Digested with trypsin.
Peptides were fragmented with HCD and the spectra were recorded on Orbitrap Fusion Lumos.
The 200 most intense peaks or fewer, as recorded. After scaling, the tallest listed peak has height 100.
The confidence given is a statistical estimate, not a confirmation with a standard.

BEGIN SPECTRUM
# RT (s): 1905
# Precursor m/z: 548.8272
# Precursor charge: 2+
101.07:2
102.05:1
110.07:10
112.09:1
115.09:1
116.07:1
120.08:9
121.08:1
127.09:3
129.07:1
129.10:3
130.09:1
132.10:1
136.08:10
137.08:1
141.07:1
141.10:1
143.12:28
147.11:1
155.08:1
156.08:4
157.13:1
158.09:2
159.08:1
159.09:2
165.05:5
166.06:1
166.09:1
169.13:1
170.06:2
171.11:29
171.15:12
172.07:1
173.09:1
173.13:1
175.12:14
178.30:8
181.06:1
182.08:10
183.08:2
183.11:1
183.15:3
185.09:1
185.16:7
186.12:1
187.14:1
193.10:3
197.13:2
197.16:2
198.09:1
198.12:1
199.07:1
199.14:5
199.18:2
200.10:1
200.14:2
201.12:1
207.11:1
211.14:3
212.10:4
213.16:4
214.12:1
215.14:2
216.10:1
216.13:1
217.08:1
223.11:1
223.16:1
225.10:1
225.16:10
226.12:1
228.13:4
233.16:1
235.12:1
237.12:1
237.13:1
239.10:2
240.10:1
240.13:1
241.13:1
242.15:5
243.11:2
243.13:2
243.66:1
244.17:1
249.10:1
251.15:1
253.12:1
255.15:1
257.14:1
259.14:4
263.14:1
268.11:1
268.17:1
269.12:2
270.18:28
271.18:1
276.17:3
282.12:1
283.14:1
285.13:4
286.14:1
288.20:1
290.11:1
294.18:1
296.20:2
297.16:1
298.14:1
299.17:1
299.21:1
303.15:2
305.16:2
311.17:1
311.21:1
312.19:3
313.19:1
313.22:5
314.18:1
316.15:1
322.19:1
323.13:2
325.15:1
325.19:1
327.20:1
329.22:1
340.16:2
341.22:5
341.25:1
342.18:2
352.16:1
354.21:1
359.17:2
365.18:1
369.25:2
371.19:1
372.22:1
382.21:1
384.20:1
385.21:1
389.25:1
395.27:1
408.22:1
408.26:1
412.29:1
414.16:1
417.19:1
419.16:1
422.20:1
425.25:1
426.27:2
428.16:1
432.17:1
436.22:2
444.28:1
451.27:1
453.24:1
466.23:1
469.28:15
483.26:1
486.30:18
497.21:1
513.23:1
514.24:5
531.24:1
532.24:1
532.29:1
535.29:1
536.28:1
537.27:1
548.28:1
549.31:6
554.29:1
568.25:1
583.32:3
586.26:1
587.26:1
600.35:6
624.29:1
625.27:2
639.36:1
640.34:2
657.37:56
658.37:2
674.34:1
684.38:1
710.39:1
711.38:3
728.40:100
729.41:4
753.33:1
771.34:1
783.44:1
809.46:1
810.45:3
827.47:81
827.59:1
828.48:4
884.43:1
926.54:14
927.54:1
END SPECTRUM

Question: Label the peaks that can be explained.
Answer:
- 175.12: y1 +R
- 276.17: y2 +T
- 389.25: y3 +L
- 486.30: y4 +P
- 600.35: y5 +N
- 657.37: y6 +G
- 728.40: y7 +A
- 827.47: y8 +V
- 926.54: y9 +V
- 171.11: b2 +GL
- 270.18: b3 +V
- 369.25: b4 +V
- 158.09: y1-NH3
- 259.14: y2-NH3
- 372.22: y3-NH3
- 469.28: y4-NH3
- 583.32: y5-NH3
- 639.36: y6-H2O
- 640.34: y6-NH3
- 710.39: y7-H2O
- 711.38: y7-NH3
- 809.46: y8-H2O
- 810.45: y8-NH3
- 143.12: a2
- 341.25: a4
- 101.07: internal AG-CO
- 129.07: internal AG
- 171.15: internal VV-CO
- 172.07: internal GN
- 183.15: internal PL-CO
- 185.16: internal LV-CO
- 187.14: internal LT-CO
- 197.13: internal LT-H2O
- 199.14: internal VV
- 211.14: internal PL
- 212.10: internal NP
- 213.16: internal LV
- 215.14: internal LT
- 228.13: internal VAG
- 243.11: internal AGN
- 269.12: internal GNP
- 294.18: internal PLT-H2O
- 312.19: internal PLT
- 325.19: internal NPL
- 327.20: internal VVAG
- 340.16: internal AGNP
- 342.18: internal VAGN
- 382.21: internal GNPL
- 112.09: R-NH3 immonium
- 658.37: y6 M+1
- 729.41: y7 M+1
- 828.48: y8 M+1
- 927.54: y9 M+1

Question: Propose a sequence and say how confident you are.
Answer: GLVVAGNPLTR - 99%